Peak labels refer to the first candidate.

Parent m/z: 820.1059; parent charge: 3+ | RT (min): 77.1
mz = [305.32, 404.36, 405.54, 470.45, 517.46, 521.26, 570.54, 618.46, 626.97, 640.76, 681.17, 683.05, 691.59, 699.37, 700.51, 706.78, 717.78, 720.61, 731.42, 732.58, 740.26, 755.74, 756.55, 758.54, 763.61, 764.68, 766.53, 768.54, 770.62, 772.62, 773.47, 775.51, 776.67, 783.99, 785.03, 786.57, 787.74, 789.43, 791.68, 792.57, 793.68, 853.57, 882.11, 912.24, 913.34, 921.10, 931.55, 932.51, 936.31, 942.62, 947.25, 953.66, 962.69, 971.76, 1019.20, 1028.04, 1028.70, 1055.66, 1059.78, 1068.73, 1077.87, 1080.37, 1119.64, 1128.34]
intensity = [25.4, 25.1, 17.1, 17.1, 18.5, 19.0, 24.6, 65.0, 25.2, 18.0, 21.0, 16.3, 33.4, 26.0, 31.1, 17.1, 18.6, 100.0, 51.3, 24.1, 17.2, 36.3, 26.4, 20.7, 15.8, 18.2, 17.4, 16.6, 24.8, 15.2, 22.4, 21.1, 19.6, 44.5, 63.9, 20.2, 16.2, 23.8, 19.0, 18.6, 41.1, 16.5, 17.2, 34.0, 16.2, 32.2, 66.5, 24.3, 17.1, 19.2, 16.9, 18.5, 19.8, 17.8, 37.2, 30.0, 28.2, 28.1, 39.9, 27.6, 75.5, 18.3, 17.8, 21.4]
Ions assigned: 305.32 (y3+), 404.36 (y4+), 517.46 (y5+), 618.46 (y6+), 731.42 (y7+), 931.55 (y9+), 1059.78 (y10+), 570.54 (b5+), 699.37 (b6+), 942.62 (b8+), 1055.66 (b9+), 700.51 (b12++), 764.68 (b13++), 921.10 (b16++), 971.76 (b17++), 1028.04 (b18++), 1077.87 (b19++), 1128.34 (b20++), 691.59 (b12-H2O++), 912.24 (b16-H2O++), 962.69 (b17-H2O++), 1019.20 (b18-H2O++), 732.58 (y7+ iso1), 932.51 (y9+ iso1)
Ranking:
  KIQTVENELDQTQEALTLVTGK	99%
Monoisotopic mass: 2457.2962 Da; Precursor mass error: -0.2 ppm; Matched intensity: 45%; Bond coverage: 12 of 21; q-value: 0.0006

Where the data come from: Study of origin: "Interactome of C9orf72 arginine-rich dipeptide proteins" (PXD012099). Sample organism: Drosophila melanogaster. The study identifies in vivo interaction partners of the toxic C9orf72 arginine-rich dipeptide repeat proteins (polyGR, polyPR) in adult Drosophila neurons. Tagged dipeptide proteins were expressed in adult neurons and purified by tandem affinity purification for LC-MS/MS, with polyGA as negative control and three independent replicates. The sample: material: brain (adult neurons); genotype: elavGS-driven polyPR (90-100 repeats) with GSTAP tag; treatment: bait: polyPR; extract: tandem affinity purification (GSTAP). enzyme=trypsin. Acquisition details: instrument LTQ Orbitrap Velos, fragmentation CID. Fragments were measured at unit resolution, so match them within 0.5 m/z.